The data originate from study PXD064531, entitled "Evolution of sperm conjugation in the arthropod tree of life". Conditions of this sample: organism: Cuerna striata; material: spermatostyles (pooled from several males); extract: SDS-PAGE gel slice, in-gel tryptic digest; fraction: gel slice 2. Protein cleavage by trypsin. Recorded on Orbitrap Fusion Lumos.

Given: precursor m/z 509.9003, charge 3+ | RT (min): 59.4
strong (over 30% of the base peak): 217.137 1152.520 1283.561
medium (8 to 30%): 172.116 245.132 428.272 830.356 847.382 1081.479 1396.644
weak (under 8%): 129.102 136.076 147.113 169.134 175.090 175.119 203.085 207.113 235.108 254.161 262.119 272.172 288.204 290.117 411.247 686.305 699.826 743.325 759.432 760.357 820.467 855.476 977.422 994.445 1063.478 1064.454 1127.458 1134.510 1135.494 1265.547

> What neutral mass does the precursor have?
1526.679 Da, found by subtracting 1.00728 from the m/z and multiplying the difference by 3.

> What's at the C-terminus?
R (arginine).

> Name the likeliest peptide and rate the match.
MLMASFSGC[Carbamidomethyl]DRPR - 99%

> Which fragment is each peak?
175.090 internal MA-CO, 175.119 y1, 203.085 internal MA, 207.113 internal SF-CO, 217.137 a2, 235.108 internal SF, 245.132 b2, 254.161 y2-H2O, 272.172 y2, 290.117 internal MAS, 411.247 y3-NH3, 428.272 y3, 686.305 y5-NH3, 743.325 y6-NH3, 760.357 y6, 830.356 y7-NH3, 847.382 y7, 977.422 y8-NH3, 994.445 y8, 1063.478 y9-H2O, 1064.454 y9-NH3, 1081.479 y9, 1134.510 y10-H2O, 1135.494 y10-NH3, 1152.520 y10, 1265.547 y11-H2O, 1283.561 y11, 1396.644 y12

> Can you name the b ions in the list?
b2.

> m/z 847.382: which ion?
The signal at m/z 847.382 corresponds to y7, namely the last 7 residues (SGCDRPR), charge 1+.

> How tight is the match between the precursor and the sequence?
Error -0.1 ppm vs. calculated m/z 509.9004.